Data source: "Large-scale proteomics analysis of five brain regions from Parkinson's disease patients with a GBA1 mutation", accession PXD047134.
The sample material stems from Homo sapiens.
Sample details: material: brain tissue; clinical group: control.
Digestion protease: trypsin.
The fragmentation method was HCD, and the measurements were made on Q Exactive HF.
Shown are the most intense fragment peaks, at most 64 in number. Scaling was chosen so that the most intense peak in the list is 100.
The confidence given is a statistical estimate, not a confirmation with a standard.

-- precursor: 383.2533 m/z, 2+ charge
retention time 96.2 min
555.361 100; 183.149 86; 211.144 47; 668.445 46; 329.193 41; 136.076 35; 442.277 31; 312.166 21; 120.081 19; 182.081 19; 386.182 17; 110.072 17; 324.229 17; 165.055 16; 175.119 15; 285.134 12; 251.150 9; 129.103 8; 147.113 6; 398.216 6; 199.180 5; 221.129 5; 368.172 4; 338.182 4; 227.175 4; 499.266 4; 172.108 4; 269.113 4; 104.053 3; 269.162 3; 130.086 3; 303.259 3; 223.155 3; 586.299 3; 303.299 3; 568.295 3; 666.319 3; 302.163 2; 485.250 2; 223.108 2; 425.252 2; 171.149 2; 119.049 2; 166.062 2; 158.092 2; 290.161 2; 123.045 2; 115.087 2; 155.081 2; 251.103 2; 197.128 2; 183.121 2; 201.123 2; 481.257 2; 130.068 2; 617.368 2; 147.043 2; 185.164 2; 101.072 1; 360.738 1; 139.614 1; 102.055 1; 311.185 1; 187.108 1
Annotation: y1 (175.119), y3 (329.193), y4 (442.277), y5 (555.361), b2 (211.144), b3 (324.229), y1-17 (158.092), y3-18 (311.185), y3-17 (312.166), y4-17 (425.252), a2 (183.149), int(GP) (155.081), int(IL-28) (199.180), int(IL) (227.175)
Candidates:
  LPILGPR | toss-up, 40%
  PLIPGLR | long shot, 25%
  PLILGPR | long shot, 10%
Measured neutral mass: 764.492 Da